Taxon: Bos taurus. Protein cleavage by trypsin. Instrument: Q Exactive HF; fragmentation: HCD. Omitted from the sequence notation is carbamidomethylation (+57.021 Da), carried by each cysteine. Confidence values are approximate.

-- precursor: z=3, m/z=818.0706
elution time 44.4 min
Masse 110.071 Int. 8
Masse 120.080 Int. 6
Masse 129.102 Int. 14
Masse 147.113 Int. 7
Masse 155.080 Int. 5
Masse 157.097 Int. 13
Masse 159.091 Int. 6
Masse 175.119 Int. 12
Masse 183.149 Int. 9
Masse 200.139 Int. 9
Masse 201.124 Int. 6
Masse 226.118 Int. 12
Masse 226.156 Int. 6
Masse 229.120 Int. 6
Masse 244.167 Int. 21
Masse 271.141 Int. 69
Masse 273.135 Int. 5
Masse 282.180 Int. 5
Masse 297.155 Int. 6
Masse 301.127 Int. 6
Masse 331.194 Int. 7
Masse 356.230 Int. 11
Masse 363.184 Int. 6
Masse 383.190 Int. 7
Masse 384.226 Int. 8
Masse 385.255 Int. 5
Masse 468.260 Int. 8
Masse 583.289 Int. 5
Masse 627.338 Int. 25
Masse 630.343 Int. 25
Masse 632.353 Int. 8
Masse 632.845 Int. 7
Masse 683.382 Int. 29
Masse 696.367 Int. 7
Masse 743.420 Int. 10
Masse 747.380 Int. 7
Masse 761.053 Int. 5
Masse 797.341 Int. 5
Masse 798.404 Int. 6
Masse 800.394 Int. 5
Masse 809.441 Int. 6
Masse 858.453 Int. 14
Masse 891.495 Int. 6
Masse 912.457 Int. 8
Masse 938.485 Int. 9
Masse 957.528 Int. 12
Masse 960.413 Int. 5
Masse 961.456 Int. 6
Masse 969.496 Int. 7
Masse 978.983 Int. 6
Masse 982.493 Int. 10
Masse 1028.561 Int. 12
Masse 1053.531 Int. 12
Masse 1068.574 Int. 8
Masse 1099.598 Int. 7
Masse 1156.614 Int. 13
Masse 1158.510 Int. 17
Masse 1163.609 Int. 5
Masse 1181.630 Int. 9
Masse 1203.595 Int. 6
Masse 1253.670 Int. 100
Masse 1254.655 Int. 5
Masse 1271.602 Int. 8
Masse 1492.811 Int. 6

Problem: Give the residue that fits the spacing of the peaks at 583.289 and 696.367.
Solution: Peak-to-peak difference 113.078; matches leucine or isoleucine (L/I), residue mass 113.084.

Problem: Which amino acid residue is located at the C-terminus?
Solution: K (lysine).

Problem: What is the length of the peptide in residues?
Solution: Peptide length = 21 residues.

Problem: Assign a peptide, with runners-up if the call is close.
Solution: {"GDGPWFHYPTIDKELIDHSPK": "highly likely, 95%"}

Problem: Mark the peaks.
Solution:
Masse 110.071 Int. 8 [H immonium]
Masse 120.080 Int. 6 [F immonium]
Masse 129.102 Int. 14 [y1-H2O+]
Masse 147.113 Int. 7 [y1+]
Masse 155.080 Int. 5 [?]
Masse 157.097 Int. 13 [y3-H2O++]
Masse 159.091 Int. 6 [W immonium]
Masse 175.119 Int. 12 [?]
Masse 183.149 Int. 9 [?]
Masse 200.139 Int. 9 [?]
Masse 201.124 Int. 6 [?]
Masse 226.118 Int. 12 [y4-NH3++]
Masse 226.156 Int. 6 [y2-H2O+]
Masse 229.120 Int. 6 [?]
Masse 244.167 Int. 21 [y2+]
Masse 271.141 Int. 69 [?]
Masse 273.135 Int. 5 [?]
Masse 282.180 Int. 5 [?]
Masse 297.155 Int. 6 [?]
Masse 301.127 Int. 6 [?]
Masse 331.194 Int. 7 [y3+]
Masse 356.230 Int. 11 [?]
Masse 363.184 Int. 6 [?]
Masse 383.190 Int. 7 [?]
Masse 384.226 Int. 8 [?]
Masse 385.255 Int. 5 [?]
Masse 468.260 Int. 8 [y4+]
Masse 583.289 Int. 5 [y5+]
Masse 627.338 Int. 25 [?]
Masse 630.343 Int. 25 [?]
Masse 632.353 Int. 8 [?]
Masse 632.845 Int. 7 [?]
Masse 683.382 Int. 29 [?]
Masse 696.367 Int. 7 [y6+]
Masse 743.420 Int. 10 [?]
Masse 747.380 Int. 7 [?]
Masse 761.053 Int. 5 [?]
Masse 797.341 Int. 5 [b7+]
Masse 798.404 Int. 6 [?]
Masse 800.394 Int. 5 [?]
Masse 809.441 Int. 6 [y7+]
Masse 858.453 Int. 14 [?]
Masse 891.495 Int. 6 [?]
Masse 912.457 Int. 8 [?]
Masse 938.485 Int. 9 [y8+]
Masse 957.528 Int. 12 [?]
Masse 960.413 Int. 5 [b8+]
Masse 961.456 Int. 6 [?]
Masse 969.496 Int. 7 [?]
Masse 978.983 Int. 6 [?]
Masse 982.493 Int. 10 [?]
Masse 1028.561 Int. 12 [?]
Masse 1053.531 Int. 12 [?]
Masse 1068.574 Int. 8 [?]
Masse 1099.598 Int. 7 [?]
Masse 1156.614 Int. 13 [?]
Masse 1158.510 Int. 17 [b10+]
Masse 1163.609 Int. 5 [y10-H2O+]
Masse 1181.630 Int. 9 [y10+]
Masse 1203.595 Int. 6 [?]
Masse 1253.670 Int. 100 [?]
Masse 1254.655 Int. 5 [?]
Masse 1271.602 Int. 8 [b11+]
Masse 1492.811 Int. 6 [y13+]

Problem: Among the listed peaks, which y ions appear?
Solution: y1, y2, y3, y4, y5, y6, y7, y8, y10 and y13.